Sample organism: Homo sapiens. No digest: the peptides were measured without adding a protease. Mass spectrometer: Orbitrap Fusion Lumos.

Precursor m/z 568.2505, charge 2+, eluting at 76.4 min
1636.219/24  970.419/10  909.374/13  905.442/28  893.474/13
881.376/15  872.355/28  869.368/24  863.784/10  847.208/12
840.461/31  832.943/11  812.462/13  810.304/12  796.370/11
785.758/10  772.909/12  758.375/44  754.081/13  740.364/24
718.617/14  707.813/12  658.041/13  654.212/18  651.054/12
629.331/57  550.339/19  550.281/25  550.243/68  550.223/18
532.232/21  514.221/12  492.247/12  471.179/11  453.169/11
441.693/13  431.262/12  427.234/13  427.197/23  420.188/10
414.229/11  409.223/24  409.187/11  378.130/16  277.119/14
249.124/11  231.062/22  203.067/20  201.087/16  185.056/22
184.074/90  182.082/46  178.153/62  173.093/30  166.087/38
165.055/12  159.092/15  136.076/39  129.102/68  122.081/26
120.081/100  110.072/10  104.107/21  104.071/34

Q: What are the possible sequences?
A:
1) DDFESKFTF, very strong, 99%

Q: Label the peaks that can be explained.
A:
mz,ion
166.087,y1
629.331,y5
758.375,y6
905.442,y7
231.062,b2
378.130,b3
869.368,b7
970.419,b8
249.124,y2-H2O
740.364,y6-H2O
203.067,a2
492.247,internal-FESK
120.081,immonium F